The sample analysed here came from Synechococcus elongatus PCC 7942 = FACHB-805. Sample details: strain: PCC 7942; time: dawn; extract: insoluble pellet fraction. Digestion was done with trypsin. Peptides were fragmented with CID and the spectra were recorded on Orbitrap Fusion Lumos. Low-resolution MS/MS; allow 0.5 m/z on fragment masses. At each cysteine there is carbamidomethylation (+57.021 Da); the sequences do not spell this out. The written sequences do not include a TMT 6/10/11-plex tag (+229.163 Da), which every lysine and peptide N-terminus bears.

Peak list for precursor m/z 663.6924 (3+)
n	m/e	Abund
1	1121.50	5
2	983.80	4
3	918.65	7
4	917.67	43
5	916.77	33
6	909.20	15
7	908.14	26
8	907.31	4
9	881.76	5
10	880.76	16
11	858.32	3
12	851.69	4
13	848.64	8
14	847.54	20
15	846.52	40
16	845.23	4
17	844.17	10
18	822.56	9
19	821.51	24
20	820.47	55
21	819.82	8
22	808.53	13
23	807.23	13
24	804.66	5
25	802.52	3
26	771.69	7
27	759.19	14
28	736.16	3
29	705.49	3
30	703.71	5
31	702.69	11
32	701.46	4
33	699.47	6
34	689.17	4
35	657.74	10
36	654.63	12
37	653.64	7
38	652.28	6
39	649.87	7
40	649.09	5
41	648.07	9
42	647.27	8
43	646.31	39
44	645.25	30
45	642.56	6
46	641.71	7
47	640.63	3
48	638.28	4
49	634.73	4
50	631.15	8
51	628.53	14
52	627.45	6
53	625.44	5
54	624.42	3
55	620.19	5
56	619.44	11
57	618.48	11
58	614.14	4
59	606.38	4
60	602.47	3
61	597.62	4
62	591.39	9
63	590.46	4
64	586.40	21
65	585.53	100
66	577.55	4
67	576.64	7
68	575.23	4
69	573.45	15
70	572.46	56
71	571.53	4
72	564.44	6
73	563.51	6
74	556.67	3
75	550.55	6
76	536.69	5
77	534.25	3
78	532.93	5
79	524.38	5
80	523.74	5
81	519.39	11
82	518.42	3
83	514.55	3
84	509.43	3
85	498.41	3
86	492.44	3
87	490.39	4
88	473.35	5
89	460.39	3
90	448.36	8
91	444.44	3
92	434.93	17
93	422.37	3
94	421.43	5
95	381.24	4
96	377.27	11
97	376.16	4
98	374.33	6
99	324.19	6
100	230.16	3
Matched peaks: 374.33 y3+ +AQR; 473.35 y4+ +V; 586.40 y5+ +L; 699.47 y6+ +L; 846.52 y7+ +F; 492.44 y8++ +D(na); 585.53 y10++ +VS; 807.23 y15++; 377.27 b1+ +F; 448.36 b2+ +A; 519.39 b3+ +A; 618.48 b4+ +V; 705.49 b5+ +S; 820.47 b6+ +D; 572.46 b9++ +VSD(na); 646.31 b10++ +F; 702.69 b11++ +L; 759.19 b12++ +L; 808.53 b13++ +V; 844.17 b14++ +A; 908.14 b15++ +Q; 657.74 precursor-H2O+++; 821.51 b6+ isotope; 847.54 y7+ isotope
ID: FAAVSDVSDFLLVAQR, carrying a sodium ion in place of a proton (+21.982 Da) at an undetermined site
Estimated probability: 90%
From protein: Nif11 domain-containing protein (Synpcc7942_2366, Q31KM3) | Position in protein: 23-38 | Organism: Synechococcus elongatus | Precursor neutral mass: 1988.055 Da